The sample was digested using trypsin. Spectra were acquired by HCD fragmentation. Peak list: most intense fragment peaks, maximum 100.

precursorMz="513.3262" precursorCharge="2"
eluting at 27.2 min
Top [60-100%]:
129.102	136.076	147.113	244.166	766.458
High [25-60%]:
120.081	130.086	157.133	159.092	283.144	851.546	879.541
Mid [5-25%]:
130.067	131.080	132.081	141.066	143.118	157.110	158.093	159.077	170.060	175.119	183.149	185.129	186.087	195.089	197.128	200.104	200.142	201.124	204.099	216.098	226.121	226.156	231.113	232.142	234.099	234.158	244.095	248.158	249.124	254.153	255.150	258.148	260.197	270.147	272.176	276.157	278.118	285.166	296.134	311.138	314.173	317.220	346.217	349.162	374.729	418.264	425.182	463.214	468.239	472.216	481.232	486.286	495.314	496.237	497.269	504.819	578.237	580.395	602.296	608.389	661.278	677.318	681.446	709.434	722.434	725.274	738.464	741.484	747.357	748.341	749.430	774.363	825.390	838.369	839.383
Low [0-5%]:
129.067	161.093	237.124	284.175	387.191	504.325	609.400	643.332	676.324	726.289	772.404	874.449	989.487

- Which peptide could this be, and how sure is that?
  RQPIITGIK, probability 0.98

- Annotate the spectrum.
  {"y1-H2O": 129.10, "y1-NH3": 130.09, "y1": 147.11, "y4-NH3²⁺": 201.12, "b4²⁺": 248.16, "y2": 260.20, "b2": 285.17, "y3": 317.22, "b6-H2O²⁺": 346.22, "b7-H2O²⁺": 374.73, "y4": 418.26, "parent-H2O²⁺": 504.33, "parent-NH3²⁺": 504.82, "a5": 580.40, "b5": 608.39, "b6": 709.43, "a7": 738.46, "y7": 741.48, "b7-NH3": 749.43, "b7": 766.46, "y8-H2O": 851.55, "b8": 879.54}

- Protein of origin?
  Small ribosomal subunit protein uS8c (rps8, A0A0R6M4F1, Undaria pinnatifida), residues 70 to 78; number of other genes with the same peptide: 1.

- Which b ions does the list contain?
  b2, b4, b5, b6, b7 and b8.